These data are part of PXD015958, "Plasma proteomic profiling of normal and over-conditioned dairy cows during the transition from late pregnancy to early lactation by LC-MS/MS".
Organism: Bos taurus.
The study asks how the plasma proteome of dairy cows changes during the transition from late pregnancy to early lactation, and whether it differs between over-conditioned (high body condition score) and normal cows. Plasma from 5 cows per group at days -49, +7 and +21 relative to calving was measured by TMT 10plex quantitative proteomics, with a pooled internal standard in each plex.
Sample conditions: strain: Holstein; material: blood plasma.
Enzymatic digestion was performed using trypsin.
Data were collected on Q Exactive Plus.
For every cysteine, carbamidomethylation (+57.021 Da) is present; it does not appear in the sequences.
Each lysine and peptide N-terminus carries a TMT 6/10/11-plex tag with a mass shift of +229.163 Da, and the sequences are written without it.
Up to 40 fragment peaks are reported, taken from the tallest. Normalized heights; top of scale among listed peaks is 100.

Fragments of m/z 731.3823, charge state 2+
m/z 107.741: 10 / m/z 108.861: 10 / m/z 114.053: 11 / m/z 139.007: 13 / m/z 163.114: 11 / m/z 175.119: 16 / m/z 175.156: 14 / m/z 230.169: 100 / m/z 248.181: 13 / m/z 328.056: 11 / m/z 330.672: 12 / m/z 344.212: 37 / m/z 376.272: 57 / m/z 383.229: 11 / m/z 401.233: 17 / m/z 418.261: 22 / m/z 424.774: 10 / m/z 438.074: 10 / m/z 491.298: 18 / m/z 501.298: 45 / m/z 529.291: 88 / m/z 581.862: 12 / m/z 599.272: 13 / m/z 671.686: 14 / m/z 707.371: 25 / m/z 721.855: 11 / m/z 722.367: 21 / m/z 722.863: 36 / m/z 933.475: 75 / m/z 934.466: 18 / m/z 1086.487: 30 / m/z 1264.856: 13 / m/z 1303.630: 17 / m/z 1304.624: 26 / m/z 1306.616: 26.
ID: NGQPESEDK, probability 0.99
Modified residues: only the fixed ones
Molecular formula: C55[13C]8H102N14[15N]2O23
Bond coverage: 6 of 8
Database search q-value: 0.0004
Stretches of unproven order: P4-E5, S6-E7
Marked peaks:
m/z 107.741: 10 [?] / m/z 108.861: 10 [?] / m/z 114.053: 11 [?] / m/z 139.007: 13 [?] / m/z 163.114: 11 [?] / m/z 175.119: 16 [?] / m/z 175.156: 14 [?] / m/z 230.169: 100 [cleaved tag] / m/z 248.181: 13 [?] / m/z 328.056: 11 [?] / m/z 330.672: 12 [?] / m/z 344.212: 37 [b1] / m/z 376.272: 57 [y1] / m/z 383.229: 11 [b2-H2O] / m/z 401.233: 17 [b2] / m/z 418.261: 22 [?] / m/z 424.774: 10 [?] / m/z 438.074: 10 [?] / m/z 491.298: 18 [y2] / m/z 501.298: 45 [a3] / m/z 529.291: 88 [b3] / m/z 581.862: 12 [?] / m/z 599.272: 13 [?] / m/z 671.686: 14 [?] / m/z 707.371: 25 [y4] / m/z 721.855: 11 [?] / m/z 722.367: 21 [p-H2O^2+] / m/z 722.863: 36 [p-NH3^2+] / m/z 933.475: 75 [y6] / m/z 934.466: 18 [?] / m/z 1086.487: 30 [b8] / m/z 1264.856: 13 [?] / m/z 1303.630: 17 [?] / m/z 1304.624: 26 [?] / m/z 1306.616: 26 [?].